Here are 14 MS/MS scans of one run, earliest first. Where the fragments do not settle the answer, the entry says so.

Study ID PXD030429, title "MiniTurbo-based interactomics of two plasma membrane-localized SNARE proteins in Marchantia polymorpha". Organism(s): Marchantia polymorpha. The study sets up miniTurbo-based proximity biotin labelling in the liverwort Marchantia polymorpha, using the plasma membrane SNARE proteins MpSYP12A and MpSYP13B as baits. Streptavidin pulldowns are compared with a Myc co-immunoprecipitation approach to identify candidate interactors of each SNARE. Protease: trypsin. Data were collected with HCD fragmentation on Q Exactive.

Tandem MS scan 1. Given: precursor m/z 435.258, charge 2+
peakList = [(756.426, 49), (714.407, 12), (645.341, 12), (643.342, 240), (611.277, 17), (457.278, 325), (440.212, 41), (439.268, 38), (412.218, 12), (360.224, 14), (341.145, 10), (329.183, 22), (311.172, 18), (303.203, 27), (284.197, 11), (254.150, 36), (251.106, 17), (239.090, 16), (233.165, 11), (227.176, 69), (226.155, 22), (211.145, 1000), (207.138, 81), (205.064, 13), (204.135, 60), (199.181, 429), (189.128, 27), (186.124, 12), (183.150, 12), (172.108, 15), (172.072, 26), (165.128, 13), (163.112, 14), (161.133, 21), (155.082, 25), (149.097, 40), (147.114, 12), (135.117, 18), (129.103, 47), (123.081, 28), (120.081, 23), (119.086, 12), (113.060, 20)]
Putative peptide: LIGEPGVGK (99%)
Elemental formula: C39H68N10O12
Order taken from the database: none
Fragment assignments: 129.103 -> y1-H2O | 147.114 -> y1 | 155.082 -> internal PG | 186.124 -> y2-H2O | 199.181 -> a2 | 204.135 -> y2 | 227.176 -> b2 | 254.150 -> internal PGV | 284.197 -> b3 | 303.203 -> y3 | 311.172 -> internal PGVG | 341.145 -> internal GEPG | 360.224 -> y4 | 457.278 -> y5 | 643.342 -> y7 | 756.426 -> y8

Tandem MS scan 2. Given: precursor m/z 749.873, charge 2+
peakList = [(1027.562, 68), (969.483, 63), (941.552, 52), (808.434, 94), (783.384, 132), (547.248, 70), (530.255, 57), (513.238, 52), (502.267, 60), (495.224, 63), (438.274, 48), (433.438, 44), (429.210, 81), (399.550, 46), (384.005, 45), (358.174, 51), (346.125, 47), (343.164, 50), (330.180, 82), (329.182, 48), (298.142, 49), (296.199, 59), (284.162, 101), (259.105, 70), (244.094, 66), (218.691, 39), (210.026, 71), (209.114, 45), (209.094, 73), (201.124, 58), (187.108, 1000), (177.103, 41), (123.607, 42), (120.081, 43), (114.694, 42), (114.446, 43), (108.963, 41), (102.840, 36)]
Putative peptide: GSNVATPVVAASEEPA (80%)
Fragment assignments: 187.108 -> y2 | 259.105 -> b3 | 296.199 -> internal PVV | 298.142 -> y3-H2O | 329.182 -> internal VAAS | 330.180 -> a4 | 346.125 -> internal SEE | 358.174 -> b4 | 429.210 -> b5 | 438.274 -> internal PVVAA | 502.267 -> a6 | 513.238 -> b6-NH3 | 530.255 -> b6 | 808.434 -> b9-NH3 | 969.483 -> y10

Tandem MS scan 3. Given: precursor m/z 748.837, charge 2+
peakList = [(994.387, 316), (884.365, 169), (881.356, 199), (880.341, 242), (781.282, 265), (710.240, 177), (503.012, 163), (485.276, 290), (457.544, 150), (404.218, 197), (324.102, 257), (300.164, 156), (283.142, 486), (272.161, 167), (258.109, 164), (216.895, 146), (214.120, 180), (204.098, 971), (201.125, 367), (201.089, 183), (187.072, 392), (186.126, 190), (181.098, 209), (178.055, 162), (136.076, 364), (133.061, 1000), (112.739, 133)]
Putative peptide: YC[+57.0215]EQEAVNVSLAN (99%)
Elemental formula: C62H97N17O24S
Order taken from the database: Y1-C2, E3-E5, S10-L11
Fragment assignments: 133.061 -> y1 | 136.076 -> immonium Y | 187.072 -> y2-NH3 | 201.125 -> internal SL | 204.098 -> y2 | 214.120 -> internal VN | 258.109 -> internal EQ | 272.161 -> internal SLA | 324.102 -> b2 | 404.218 -> y4 | 485.276 -> y5-H2O | 710.240 -> b5 | 781.282 -> b6 | 880.341 -> b7 | 994.387 -> b8

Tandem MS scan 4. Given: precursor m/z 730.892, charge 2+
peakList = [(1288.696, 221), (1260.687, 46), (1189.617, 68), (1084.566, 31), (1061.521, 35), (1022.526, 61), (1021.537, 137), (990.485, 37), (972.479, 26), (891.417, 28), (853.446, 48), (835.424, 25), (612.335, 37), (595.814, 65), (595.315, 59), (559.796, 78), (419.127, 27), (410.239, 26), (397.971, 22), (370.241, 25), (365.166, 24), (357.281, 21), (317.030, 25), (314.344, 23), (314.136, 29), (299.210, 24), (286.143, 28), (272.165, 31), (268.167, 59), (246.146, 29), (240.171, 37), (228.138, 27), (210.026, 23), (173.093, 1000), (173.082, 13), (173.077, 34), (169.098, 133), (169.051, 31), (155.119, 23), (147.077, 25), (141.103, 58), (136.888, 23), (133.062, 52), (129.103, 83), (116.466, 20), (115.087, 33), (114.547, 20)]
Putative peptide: KVAPTDGPSPAPAVPG (90%)
Elemental formula: C65H105N17O21
Order taken from the database: K1-A3, P4-D6, G7-S9, P10-A11, P15-G16
Fragment assignments: 141.103 -> internal AP-CO | 169.098 -> internal AP | 173.093 -> y2 | 268.167 -> internal VAP | 272.165 -> y3 | 299.210 -> b3 | 314.136 -> internal PTD | 559.796 -> b12^2 | 595.315 -> b13^2 | 595.814 -> b13^2 M+1 | 612.335 -> b6 | 835.424 -> b9-H2O | 853.446 -> b9 | 1021.537 -> b11 | 1189.617 -> b13 | 1288.696 -> b14

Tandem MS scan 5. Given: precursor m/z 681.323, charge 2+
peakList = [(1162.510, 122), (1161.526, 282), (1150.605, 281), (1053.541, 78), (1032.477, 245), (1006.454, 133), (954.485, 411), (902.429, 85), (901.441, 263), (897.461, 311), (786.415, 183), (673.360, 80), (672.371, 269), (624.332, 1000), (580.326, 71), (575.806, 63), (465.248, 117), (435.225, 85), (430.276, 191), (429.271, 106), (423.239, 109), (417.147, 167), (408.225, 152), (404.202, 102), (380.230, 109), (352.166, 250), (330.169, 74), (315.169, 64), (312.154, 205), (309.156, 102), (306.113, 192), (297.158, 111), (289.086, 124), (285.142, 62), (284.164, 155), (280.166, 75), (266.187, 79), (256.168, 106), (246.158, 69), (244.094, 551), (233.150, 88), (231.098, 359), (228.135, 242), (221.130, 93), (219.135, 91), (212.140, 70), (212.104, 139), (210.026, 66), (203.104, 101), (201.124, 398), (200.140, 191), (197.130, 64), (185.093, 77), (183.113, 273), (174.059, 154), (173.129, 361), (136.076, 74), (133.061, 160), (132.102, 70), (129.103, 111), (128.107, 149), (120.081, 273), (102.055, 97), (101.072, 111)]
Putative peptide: VTEMDNPRGETL (99%)
Elemental formula: C55H92N16O22S
Order taken from the database: V1-T2, P7-E10
Fragment assignments: 102.055 -> immonium E | 132.102 -> y1 | 173.129 -> a2 | 183.113 -> b2-H2O | 201.124 -> b2 | 233.150 -> y2 | 312.154 -> b3-H2O | 330.169 -> b3 | 672.371 -> y6 | 786.415 -> y7 | 901.441 -> y8 | 1032.477 -> y9 | 1161.526 -> y10

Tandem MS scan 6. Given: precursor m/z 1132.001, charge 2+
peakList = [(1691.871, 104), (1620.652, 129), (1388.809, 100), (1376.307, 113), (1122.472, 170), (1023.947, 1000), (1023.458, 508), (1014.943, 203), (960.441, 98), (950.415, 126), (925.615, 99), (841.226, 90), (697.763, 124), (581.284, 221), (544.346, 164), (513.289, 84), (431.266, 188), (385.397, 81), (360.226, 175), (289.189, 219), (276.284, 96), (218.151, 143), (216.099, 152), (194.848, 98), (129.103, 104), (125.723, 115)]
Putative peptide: TNPGSNAGDDEKDGDEDLAAAAK picked at isotope +2 (90%)
Elemental formula: C89H141N27O42
Order taken from the database: T1-N2, P3-D17, A22-K23
Fragment assignments: 129.103 -> y1-H2O | 216.099 -> b2 | 218.151 -> y2 | 289.189 -> y3 | 360.226 -> y4 | 431.266 -> y5 | 544.346 -> y6 | 1014.943 -> y21-NH3^2 | 1023.458 -> y21^2

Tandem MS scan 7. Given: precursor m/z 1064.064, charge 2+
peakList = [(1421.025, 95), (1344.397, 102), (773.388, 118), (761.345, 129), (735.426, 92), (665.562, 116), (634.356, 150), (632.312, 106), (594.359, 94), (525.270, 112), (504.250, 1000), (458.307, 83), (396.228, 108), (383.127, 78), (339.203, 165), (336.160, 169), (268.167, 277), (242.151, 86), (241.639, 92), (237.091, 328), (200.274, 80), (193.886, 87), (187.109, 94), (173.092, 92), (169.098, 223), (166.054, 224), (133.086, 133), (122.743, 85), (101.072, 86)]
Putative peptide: LQAQSALQSAAVVVEGAPAVAM[+15.9949] (90%)
Elemental formula: C91H155N25O31S
Order taken from the database: L1-Q2, A3-V14, G16-A17, P18-A19
Fragment assignments: 101.072 -> immonium Q | 166.054 -> y1 | 169.098 -> internal AP | 173.092 -> y2-CH4SO | 237.091 -> y2 | 242.151 -> b2 | 268.167 -> internal PAV | 336.160 -> y3 | 339.203 -> internal APAV | 504.250 -> y5 | 632.312 -> y7 | 761.345 -> y8

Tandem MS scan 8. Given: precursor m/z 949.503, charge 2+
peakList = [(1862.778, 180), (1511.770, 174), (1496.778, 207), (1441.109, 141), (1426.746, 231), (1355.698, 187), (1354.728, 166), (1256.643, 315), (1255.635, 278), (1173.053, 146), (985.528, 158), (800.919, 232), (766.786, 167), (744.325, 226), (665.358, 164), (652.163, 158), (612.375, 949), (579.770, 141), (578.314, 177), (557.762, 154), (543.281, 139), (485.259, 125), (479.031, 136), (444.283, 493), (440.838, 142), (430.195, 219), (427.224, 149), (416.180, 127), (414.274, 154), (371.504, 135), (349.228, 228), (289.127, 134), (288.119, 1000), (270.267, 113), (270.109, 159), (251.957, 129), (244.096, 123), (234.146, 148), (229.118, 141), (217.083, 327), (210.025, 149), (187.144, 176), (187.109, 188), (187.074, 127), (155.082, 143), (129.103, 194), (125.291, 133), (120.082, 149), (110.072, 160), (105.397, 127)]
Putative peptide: SEAIAAVNAEDTLPAPLSK picked at isotope +1 (75%); alternatively SEAIAAVN[+0.9840]AEDTLPAPLSK (15%)
Fragment assignments for the first candidate: 129.103 -> y1-H2O | 217.083 -> b2 | 234.146 -> y2 | 270.109 -> b3-H2O | 288.119 -> b3 | 427.224 -> internal DTLP | 444.283 -> y4 | 543.281 -> b6 | 612.375 -> y6 | 1354.728 -> y13

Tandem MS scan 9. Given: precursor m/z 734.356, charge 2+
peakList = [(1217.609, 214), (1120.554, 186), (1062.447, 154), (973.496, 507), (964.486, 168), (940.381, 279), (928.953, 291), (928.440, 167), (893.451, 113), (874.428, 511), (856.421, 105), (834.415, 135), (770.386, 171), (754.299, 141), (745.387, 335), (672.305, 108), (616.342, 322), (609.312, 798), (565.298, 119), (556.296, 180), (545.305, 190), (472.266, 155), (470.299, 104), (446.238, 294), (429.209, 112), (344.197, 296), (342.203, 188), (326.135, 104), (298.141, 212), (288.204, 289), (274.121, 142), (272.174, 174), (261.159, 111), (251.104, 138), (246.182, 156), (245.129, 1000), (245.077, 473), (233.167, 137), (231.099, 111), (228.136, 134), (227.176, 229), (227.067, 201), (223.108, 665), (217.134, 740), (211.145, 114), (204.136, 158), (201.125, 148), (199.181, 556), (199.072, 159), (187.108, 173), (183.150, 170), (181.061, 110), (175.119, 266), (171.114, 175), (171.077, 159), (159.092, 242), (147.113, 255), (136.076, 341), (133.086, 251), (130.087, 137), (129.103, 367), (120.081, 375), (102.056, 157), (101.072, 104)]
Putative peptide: SYPFVEEAVNQGK (99%)
Elemental formula: C66H98N16O22
Order taken from the database: S1-Y2, P3-F4, N10-Q11
Fragment assignments: 101.072 -> immonium Q | 102.056 -> immonium E | 120.081 -> immonium F | 129.103 -> y1-H2O | 130.087 -> y1-NH3 | 136.076 -> immonium Y | 147.113 -> y1 | 187.108 -> y2-NH3 | 204.136 -> y2 | 223.108 -> a2 | 251.104 -> b2 | 344.197 -> internal PFV | 429.209 -> y4-NH3 | 446.238 -> y4 | 545.305 -> y5 | 609.312 -> y11^2 | 616.342 -> y6 | 745.387 -> y7 | 856.421 -> y8-H2O | 874.428 -> y8 | 973.496 -> y9 | 1217.609 -> y11

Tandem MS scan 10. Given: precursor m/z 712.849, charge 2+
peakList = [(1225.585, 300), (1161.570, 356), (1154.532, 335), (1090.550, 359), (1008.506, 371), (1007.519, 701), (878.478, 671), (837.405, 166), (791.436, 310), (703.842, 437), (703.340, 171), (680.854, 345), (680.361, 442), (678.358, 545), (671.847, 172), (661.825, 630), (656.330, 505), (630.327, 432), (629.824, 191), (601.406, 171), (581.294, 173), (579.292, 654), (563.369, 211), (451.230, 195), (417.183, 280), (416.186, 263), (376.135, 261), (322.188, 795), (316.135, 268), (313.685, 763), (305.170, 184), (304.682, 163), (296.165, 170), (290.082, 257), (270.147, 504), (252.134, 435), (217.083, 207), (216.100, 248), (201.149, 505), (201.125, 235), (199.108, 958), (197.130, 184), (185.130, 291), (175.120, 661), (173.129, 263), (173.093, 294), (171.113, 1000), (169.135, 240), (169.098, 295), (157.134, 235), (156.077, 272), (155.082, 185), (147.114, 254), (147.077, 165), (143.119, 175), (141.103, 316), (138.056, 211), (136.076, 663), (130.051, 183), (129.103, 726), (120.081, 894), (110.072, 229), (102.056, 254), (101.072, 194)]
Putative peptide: TPAM[+15.9949]ESLVQEFR picked at isotope +1 (99%)
Elemental formula: C61H98N16O21S
Order taken from the database: none
Fragment assignments: 101.072 -> immonium Q | 102.056 -> immonium E | 120.081 -> immonium F | 141.103 -> internal PA-CO | 169.098 -> internal PA | 171.113 -> a2 | 173.129 -> internal SL-CO | 175.120 -> y1 | 199.108 -> b2 | 201.125 -> internal SL | 217.083 -> internal ES | 252.134 -> b3-H2O | 270.147 -> b3 | 316.135 -> internal PAM[+15.9949] | 322.188 -> y2 | 417.183 -> b4 | 451.230 -> y3 | 579.292 -> y4 | 629.824 -> y11-CH4SO^2 | 630.327 -> y11-CH4SO^2 M+1 | 661.825 -> y11^2 | 678.358 -> y5 | 703.340 -> prec-H2O^2 | 703.842 -> prec-NH3^2 | 791.436 -> y6 | 878.478 -> y7 | 1007.519 -> y8 | 1090.550 -> y9-CH4SO | 1225.585 -> y10

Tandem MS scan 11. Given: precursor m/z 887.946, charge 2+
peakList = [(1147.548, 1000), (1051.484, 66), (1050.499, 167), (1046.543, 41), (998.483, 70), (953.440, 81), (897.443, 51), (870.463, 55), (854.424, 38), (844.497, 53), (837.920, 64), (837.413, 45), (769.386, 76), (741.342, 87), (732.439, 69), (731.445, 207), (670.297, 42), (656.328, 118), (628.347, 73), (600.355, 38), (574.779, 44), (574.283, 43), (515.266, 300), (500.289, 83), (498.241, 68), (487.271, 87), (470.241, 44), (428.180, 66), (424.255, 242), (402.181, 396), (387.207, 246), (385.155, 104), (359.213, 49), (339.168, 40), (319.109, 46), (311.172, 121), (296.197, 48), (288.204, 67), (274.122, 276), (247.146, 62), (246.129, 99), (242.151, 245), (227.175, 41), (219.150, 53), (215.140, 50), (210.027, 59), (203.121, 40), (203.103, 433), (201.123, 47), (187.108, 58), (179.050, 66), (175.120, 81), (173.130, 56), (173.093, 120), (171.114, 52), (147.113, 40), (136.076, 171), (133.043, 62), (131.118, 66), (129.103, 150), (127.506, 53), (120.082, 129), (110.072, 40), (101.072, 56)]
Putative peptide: LQC[+57.0215]LIPPPEGYKQTM (90%)
Elemental formula: C79H127N19O23S2
Order taken from the database: L1-Q2, P8-M15
Fragment assignments: 101.072 -> immonium Q | 133.043 -> immonium C(cam) | 136.076 -> immonium Y | 242.151 -> b2 | 385.155 -> b3-NH3 | 387.207 -> internal C[+57.0215]LI | 402.181 -> b3 | 487.271 -> a4 | 498.241 -> b4-NH3 | 515.266 -> b4 | 574.283 -> y10^2 | 600.355 -> a5 | 628.347 -> b5 | 953.440 -> y8 | 1050.499 -> y9 | 1147.548 -> y10

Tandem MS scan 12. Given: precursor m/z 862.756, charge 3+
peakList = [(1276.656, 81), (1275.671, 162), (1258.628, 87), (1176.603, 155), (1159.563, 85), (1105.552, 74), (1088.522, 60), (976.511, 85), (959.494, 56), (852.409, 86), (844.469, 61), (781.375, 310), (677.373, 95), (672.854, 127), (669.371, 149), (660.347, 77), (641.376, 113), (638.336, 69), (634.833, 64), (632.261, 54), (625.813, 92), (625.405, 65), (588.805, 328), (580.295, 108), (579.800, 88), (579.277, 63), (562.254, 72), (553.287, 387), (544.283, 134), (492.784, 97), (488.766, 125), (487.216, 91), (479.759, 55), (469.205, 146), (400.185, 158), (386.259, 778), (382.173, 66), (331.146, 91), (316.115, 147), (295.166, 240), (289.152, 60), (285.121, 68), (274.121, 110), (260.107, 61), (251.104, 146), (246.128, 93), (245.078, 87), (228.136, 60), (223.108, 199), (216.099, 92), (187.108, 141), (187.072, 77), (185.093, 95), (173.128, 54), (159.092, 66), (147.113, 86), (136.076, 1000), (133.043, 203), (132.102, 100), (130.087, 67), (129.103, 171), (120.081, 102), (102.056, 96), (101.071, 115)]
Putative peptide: QALHVQLADEAVC[+57.0215]IGEAPSSQSYL (90%)
Elemental formula: C111H176N30O39S
Order taken from the database: Q1-Q6, L7-D9, C13-E16, P18-S22
Fragment assignments: 101.071 -> a1 | 102.056 -> immonium E | 132.102 -> y1 | 133.043 -> immonium C(cam) | 136.076 -> immonium Y | 185.093 -> internal PS | 187.072 -> internal AD | 216.099 -> internal SQ | 223.108 -> internal SY-CO | 228.136 -> internal VQ | 245.078 -> internal DE | 246.128 -> internal C[+57.0215]I-CO | 251.104 -> internal SY | 260.107 -> internal VC[+57.0215] | 274.121 -> internal C[+57.0215]I | 295.166 -> y2 | 316.115 -> internal ADE | 331.146 -> internal AVC[+57.0215] | 400.185 -> internal PSSQ | 479.759 -> b9-H2O^2 | 487.216 -> internal PSSQS | 488.766 -> b9^2 | 544.283 -> b10-H2O^2 | 553.287 -> b10^2 | 579.277 -> y5-H2O | 579.800 -> b11-H2O^2 | 580.295 -> b11-NH3^2 | 588.805 -> b11^2 | 638.336 -> b12^2 | 660.347 -> b6-NH3 | 677.373 -> b6 | 781.375 -> y7 | 844.469 -> b8-NH3 | 852.409 -> y8 | 959.494 -> b9-NH3 | 1159.563 -> b11-NH3 | 1176.603 -> b11 | 1275.671 -> b12

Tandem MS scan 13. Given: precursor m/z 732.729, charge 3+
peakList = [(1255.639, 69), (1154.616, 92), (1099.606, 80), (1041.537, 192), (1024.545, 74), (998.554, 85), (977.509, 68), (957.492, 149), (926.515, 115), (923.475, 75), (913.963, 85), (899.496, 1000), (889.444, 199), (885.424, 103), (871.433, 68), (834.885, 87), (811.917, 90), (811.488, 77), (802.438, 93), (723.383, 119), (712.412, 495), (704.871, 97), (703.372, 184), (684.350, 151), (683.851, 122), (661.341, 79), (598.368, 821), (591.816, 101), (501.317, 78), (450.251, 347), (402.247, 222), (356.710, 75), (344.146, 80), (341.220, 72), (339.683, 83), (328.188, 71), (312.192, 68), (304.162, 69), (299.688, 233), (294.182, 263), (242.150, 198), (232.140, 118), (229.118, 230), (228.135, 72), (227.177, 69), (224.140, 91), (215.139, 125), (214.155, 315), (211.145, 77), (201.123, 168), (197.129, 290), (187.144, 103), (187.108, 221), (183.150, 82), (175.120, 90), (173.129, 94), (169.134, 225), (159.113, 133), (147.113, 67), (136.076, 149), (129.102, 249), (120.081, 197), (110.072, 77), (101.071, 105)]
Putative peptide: QLVDEKNITLDDVNPVGLGR picked at isotope +1 (99%)
Elemental formula: C94H159N27O33
Order taken from the database: Q1-L2, D4-T9, L10-D11, G17-L18
Fragment assignments: 101.071 -> a1 | 175.120 -> y1 | 214.155 -> a2 | 224.140 -> b2-H2O | 228.135 -> internal GLG | 232.140 -> y2 | 242.150 -> b2 | 299.688 -> y6^2 | 328.188 -> internal LVD | 341.220 -> b3 | 344.146 -> internal VDE | 356.710 -> y7^2 | 402.247 -> y4 | 501.317 -> y5 | 598.368 -> y6 | 683.851 -> b12-H2O^2 | 684.350 -> b12-NH3^2 | 712.412 -> y7 | 811.488 -> y8 | 923.475 -> b8-NH3 | 926.515 -> y9 | 977.509 -> y18^2 | 1024.545 -> b9-NH3 | 1154.616 -> y11

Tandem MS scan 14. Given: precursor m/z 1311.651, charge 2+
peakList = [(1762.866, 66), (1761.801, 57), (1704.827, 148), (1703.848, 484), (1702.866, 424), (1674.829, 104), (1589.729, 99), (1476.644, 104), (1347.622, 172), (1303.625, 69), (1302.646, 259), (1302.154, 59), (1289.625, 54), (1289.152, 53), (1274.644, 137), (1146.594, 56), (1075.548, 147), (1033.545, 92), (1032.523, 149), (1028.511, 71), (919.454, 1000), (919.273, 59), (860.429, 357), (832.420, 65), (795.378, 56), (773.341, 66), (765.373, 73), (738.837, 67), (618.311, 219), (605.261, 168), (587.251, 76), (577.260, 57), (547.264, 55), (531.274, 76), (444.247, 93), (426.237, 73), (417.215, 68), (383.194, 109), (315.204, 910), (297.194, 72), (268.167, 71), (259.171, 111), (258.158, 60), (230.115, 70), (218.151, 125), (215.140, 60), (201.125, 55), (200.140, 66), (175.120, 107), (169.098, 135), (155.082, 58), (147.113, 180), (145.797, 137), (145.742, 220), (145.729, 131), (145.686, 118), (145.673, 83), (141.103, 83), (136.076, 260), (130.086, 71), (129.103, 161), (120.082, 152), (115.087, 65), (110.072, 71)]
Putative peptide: RTPFAASEPAGFDELLPGFSSEPAK picked at isotope +1 (99%)
Elemental formula: C119H177N29O38
Order taken from the database: R1-T2, P3-E8, P9-A10, G11-D13, P17-G18
Fragment assignments: 120.082 -> immonium F | 129.103 -> y1-H2O | 130.086 -> y1-NH3 | 141.103 -> internal PA-CO | 147.113 -> y1 | 155.082 -> internal PG | 169.098 -> internal PA | 200.140 -> y2-H2O | 201.125 -> y2-NH3 | 218.151 -> y2 | 230.115 -> internal AAS | 258.158 -> b2 | 268.167 -> internal LPG | 297.194 -> y3-H2O | 315.204 -> y3 | 417.215 -> internal TPFA | 426.237 -> y4-H2O | 444.247 -> y4 | 531.274 -> y5 | 618.311 -> y6 | 738.837 -> b14^2 | 765.373 -> y7 | 795.378 -> b15^2 | 860.429 -> b8 | 919.454 -> y9 | 1028.511 -> b10 | 1032.523 -> y10 | 1274.644 -> y12 | 1302.154 -> prec-H2O^2 | 1302.646 -> prec-NH3^2 | 1347.622 -> b13 | 1589.729 -> b15 | 1702.866 -> b16